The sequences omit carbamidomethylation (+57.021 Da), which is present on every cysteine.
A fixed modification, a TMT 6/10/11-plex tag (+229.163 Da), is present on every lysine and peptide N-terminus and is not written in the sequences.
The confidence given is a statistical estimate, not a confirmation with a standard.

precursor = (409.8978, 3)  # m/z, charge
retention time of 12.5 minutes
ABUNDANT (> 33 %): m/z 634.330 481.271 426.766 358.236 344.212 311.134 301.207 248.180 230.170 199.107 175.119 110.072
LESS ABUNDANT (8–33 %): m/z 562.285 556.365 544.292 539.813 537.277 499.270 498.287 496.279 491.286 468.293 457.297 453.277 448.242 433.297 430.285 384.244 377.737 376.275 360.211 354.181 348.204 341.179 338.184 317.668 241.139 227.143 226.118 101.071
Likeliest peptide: NHLPQYAR - 95%
Modifications: only the fixed ones; Share of listed intensity explained: 40%; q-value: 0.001; Stretches of unproven order: Q5-A7
Peak identities: 101.071 -> Imm-Q, 110.072 -> Imm-H, 175.119 -> y1, 230.170 -> cleaved tag, 241.139 -> b2²⁺, 317.668 -> y5²⁺, 344.212 -> b1, 348.204 -> HLP internal, 453.277 -> a2, 481.271 -> b2, 537.277 -> y4, 634.330 -> y5

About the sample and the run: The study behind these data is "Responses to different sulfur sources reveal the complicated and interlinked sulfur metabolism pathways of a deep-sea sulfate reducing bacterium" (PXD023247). Taxon: Oceanidesulfovibrio marinus. The sample: run type: fraction series; strain: CS1; material: cells. The protease here was trypsin. Data were collected with HCD fragmentation on Q Exactive Plus.